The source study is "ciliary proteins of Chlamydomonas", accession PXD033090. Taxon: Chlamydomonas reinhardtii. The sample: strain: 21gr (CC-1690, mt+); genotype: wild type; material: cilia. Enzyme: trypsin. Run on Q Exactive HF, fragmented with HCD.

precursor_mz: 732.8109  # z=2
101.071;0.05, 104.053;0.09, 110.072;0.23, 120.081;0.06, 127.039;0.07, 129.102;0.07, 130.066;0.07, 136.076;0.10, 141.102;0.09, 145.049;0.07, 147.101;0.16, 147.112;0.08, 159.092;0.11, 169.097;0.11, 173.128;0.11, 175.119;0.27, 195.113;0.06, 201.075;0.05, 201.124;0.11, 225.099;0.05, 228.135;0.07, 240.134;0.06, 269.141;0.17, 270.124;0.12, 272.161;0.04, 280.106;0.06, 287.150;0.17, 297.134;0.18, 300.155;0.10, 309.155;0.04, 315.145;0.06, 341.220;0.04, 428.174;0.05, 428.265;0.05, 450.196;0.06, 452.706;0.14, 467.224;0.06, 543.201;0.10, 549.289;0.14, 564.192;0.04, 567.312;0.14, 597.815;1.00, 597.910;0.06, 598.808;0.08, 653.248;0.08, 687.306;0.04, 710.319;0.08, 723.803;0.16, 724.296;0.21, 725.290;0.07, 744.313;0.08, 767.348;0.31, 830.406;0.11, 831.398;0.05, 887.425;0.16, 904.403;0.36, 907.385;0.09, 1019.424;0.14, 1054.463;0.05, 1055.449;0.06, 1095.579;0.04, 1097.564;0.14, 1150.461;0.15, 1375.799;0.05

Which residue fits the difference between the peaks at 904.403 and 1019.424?
The difference is 115.021, which corresponds to aspartate (D), residue mass 115.027.

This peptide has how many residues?
Peptide length = 11 residues.

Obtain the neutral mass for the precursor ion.
The calculation (m/z − 1.00728) × 2 returns 1463.607 Da.

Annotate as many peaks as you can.
175.119 is y1, 467.224 is y3, 710.319 is y5, 767.348 is y6, 904.403 is y7, 452.706 is y7(2+), 1019.424 is y8, 1150.461 is y9, 315.145 is b2, 450.196 is y3-NH3, 297.134 is b2-H2O, 428.174 is b3-H2O, 543.201 is b4-H2O, 101.071 is a1, 287.150 is a2, 723.803 is precursor-H2O(2+), 724.296 is precursor-NH3(2+), 104.053 is M immonium, 110.072 is H immonium, 136.076 is Y immonium, 159.092 is W immonium

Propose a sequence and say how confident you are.
1. QWMDHGGWYER, 99%

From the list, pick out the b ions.
b2.